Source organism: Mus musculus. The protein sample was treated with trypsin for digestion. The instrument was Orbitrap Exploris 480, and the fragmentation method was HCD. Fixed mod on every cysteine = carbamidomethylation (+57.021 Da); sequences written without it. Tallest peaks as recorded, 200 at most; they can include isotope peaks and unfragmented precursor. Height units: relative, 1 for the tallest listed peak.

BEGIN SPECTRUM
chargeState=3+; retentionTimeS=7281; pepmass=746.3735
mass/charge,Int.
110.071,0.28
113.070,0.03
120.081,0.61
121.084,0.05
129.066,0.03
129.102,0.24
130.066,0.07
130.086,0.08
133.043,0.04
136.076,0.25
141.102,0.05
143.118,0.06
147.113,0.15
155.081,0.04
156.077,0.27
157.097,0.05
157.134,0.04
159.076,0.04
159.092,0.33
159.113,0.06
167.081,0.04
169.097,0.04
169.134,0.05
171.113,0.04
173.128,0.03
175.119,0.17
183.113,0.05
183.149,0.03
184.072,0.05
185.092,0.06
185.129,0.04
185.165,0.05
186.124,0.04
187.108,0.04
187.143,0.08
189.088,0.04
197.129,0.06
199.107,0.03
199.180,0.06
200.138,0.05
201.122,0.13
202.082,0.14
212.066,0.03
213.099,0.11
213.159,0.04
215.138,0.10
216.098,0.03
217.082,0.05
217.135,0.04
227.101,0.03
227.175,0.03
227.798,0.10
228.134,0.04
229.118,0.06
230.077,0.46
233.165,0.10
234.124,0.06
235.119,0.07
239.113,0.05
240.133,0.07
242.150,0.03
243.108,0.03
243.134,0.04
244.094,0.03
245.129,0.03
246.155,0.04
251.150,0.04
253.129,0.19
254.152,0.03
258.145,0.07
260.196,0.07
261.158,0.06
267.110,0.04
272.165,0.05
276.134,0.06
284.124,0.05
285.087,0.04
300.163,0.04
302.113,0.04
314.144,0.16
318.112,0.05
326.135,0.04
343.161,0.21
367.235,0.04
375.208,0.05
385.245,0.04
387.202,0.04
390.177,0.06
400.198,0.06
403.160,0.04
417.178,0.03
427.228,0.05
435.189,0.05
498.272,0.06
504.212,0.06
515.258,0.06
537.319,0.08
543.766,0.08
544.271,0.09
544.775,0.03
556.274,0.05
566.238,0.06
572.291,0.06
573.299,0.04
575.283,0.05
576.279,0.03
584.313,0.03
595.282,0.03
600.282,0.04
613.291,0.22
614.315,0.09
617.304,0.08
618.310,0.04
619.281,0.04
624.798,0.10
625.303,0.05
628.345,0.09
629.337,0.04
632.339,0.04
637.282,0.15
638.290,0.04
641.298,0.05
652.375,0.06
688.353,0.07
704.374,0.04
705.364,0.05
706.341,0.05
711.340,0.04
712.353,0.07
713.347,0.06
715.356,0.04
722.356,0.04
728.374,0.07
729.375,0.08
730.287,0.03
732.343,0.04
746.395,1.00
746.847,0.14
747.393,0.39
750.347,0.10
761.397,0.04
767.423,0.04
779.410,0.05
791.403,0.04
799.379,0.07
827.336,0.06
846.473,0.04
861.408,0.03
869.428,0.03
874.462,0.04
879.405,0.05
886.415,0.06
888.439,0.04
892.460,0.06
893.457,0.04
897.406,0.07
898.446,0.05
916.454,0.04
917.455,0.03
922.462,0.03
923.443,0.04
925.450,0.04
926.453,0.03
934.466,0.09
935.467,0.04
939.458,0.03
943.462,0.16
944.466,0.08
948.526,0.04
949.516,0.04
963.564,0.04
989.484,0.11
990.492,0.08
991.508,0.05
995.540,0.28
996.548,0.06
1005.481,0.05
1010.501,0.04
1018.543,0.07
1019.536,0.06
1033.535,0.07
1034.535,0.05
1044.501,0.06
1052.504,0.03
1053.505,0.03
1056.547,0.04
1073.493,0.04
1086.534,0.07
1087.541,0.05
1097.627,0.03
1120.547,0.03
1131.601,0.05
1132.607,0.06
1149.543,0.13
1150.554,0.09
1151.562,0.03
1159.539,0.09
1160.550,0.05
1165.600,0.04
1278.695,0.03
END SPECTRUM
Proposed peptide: EKFGAVFLWDTGSSVGEITGH (0.90)
Formula: C102H149N25O32; Precursor mass error: +8.3 ppm; Matched intensity: 24%; Bonds covered: 16 of 20; Species: Mus musculus; Neutral mass: 2236.099 Da; Order not fixed by the main ion series: E1-K2, F3-G4, A5-V6, L8-W9
Assigned peaks: 156.077 -> y1, 213.099 -> y2, 314.144 -> y3, 427.228 -> y4, 556.274 -> y5, 613.291 -> y6, 712.353 -> y7, 799.379 -> y8, 400.198 -> y8++, 886.415 -> y9, 943.462 -> y10, 1044.501 -> y11, 1159.539 -> y12, 888.439 -> y17++, 258.145 -> b2, 632.339 -> b6, 779.410 -> b7, 595.282 -> y6-H2O, 925.450 -> y10-H2O, 240.133 -> b2-H2O, 387.202 -> b3-H2O, 515.258 -> b5-H2O, 761.397 -> b7-H2O, 711.340 -> b13-NH3++, 897.406 -> b17-NH3++, 228.134 -> int GAV, 276.134 -> int FGA, 403.160 -> int WDT, 110.071 -> imm. H, 120.081 -> imm. F, 159.092 -> imm. W, 121.084 -> imm. F iso1, 926.453 -> y10-H2O iso1, 944.466 -> y10 iso1, 1160.550 -> y12 iso1